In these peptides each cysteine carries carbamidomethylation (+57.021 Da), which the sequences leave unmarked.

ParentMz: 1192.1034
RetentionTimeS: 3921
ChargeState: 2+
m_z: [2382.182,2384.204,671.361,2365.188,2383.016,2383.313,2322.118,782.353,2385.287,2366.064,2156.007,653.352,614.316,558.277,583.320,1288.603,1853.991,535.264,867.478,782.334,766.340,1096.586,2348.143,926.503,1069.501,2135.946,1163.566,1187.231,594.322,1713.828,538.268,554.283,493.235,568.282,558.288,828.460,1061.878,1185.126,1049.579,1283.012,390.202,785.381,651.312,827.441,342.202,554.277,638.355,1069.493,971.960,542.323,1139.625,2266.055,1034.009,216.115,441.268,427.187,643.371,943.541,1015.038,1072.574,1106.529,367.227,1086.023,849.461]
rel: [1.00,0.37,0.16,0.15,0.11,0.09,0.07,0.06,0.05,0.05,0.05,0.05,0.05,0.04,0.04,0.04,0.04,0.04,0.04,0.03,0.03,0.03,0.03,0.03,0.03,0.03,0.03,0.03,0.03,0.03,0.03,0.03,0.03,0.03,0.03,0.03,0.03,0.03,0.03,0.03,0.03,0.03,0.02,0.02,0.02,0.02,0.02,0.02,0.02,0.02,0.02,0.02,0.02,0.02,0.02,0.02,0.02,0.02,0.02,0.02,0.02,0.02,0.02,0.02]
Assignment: LIDVTEPVTQFATSVMNFNEK, probability 90%
Modified residues: none; Formula: C106H167N25O35S; Mass error: +6.1 ppm; Matched intensity: 15%; Bond coverage: 10 of 20; Order not fixed by the main ion series: L1-D3, P7-V8, T9-Q10, F11-A12, T13-V15, N17-F18, N19-K21
Peak assignments: 390.202 -> y3+ | 651.312 -> y5+ | 782.353 -> y6+ | 1069.501 -> y9+ | 971.960 -> y17++ | 342.202 -> b3+ | 441.268 -> b4+ | 542.323 -> b5+ | 671.361 -> b6+ | 867.478 -> b8+ | 1096.586 -> b10+ | 653.352 -> b6-H2O+ | 849.461 -> b8-H2O+

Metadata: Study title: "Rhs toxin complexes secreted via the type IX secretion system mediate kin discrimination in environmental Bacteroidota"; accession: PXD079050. The sample comes from Chryseobacterium nematophagum. Sample details: material: culture supernatant (secreted proteins); time: overnight culture; extract: TCA precipitation. The digesting enzyme was trypsin. Acquired on timsTOF HT.